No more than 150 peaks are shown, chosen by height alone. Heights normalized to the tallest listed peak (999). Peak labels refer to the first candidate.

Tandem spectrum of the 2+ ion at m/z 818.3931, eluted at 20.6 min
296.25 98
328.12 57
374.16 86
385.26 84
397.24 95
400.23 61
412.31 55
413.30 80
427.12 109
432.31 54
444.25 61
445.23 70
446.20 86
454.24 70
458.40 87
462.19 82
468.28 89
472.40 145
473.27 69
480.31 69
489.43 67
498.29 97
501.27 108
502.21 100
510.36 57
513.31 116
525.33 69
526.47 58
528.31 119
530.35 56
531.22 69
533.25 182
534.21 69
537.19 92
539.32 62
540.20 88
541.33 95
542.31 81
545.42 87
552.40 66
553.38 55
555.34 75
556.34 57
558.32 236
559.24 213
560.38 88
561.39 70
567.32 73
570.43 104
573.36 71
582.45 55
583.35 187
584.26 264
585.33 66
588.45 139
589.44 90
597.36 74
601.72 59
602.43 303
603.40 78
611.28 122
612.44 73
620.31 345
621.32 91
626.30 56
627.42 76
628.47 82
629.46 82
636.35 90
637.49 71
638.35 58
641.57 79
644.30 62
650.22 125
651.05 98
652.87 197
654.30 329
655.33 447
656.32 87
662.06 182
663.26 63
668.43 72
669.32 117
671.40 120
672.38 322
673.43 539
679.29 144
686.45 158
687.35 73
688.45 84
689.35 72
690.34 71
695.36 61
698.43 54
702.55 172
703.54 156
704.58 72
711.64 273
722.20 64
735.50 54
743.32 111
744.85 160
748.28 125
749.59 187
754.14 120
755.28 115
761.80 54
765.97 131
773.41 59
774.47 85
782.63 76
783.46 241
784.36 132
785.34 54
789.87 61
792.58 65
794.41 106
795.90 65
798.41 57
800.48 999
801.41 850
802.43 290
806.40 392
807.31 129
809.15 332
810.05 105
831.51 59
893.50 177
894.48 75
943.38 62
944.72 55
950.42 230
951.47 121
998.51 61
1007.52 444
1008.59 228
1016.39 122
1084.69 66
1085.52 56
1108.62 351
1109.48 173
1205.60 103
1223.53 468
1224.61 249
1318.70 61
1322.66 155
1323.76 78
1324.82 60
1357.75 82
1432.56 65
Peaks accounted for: nothing assigned
Interpretation: not identified
Precursor neutral mass: 1634.772 Da

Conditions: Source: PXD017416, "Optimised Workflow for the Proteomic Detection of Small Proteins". Sample organism: Bacillus subtilis subsp. subtilis str. 168. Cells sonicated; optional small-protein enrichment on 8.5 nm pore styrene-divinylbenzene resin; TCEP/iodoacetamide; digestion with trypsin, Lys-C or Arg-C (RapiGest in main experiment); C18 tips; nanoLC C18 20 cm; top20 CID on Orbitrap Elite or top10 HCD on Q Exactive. Conditions of this sample: strain: 168 trp+; material: cells (intracellular proteins); extract: Lys-C digest; method: LTQ Orbitrap Elite, CID. The peptides come from proteins digested with trypsin. Fragmentation mode: CID. Fragment tolerance: 0.5 m/z.